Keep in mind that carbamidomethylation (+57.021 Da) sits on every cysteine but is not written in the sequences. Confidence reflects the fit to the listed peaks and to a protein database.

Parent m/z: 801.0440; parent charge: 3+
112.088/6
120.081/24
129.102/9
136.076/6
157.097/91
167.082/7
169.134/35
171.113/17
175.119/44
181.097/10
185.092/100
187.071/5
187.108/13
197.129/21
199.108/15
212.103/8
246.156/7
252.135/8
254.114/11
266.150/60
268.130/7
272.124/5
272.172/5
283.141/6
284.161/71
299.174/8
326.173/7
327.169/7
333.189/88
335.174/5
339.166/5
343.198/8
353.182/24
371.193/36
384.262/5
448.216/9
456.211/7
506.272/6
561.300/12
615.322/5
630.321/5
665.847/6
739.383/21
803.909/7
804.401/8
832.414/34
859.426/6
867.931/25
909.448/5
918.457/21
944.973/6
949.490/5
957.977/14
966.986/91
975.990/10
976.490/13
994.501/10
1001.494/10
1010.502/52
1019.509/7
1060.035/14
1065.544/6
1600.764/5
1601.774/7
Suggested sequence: SPVSPTAGEFTFAPRQS(ph)LDSAR, 99%
Formula: C101H158N29O37P; Theoretical neutral mass: 2400.1111 Da; Precursor error: -0.4 ppm; Matched intensity: 83%; Protein match: Uncharacterized protein (NCU00521, Q7SCL6)
Fragment annotation:
y(1)	175.119
y(2)	246.156
y(3)	333.189
y(4)	448.216
y(5)	561.300
b(2)	185.092
b(3)	284.161
b(4)	371.193
y(6)-H3PO4	630.321
y(9)-H3PO4++	506.272
y(11)-H3PO4++	615.322
y(12)-H3PO4++	665.847
y(13)-H3PO4++	739.383
y(14)-H3PO4++	803.909
y(15)-H3PO4++	832.414
y(16)-H3PO4++	867.931
y(17)-H3PO4++	918.457
y(18)-H3PO4++	966.986
y(19)-H3PO4++	1010.502
y(20)-H3PO4++	1060.035
b(2)-H2O	167.082
b(3)-H2O	266.150
b(4)-H2O	353.182
a(2)	157.097
a(4)	343.198
int. PV-CO	169.134
int. PT-CO	171.113
int. PT-H2O	181.097
int. GE	187.071
int. VS	187.108
int. PV	197.129
int. PT	199.108
int. PTAG	327.169
int. PTAGE	456.211
R-NH3 immonium	112.088
F immonium	120.081

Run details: Sample origin: Neurospora crassa. Proteolysis: trypsin. Tandem mass spectra were obtained on Q Exactive.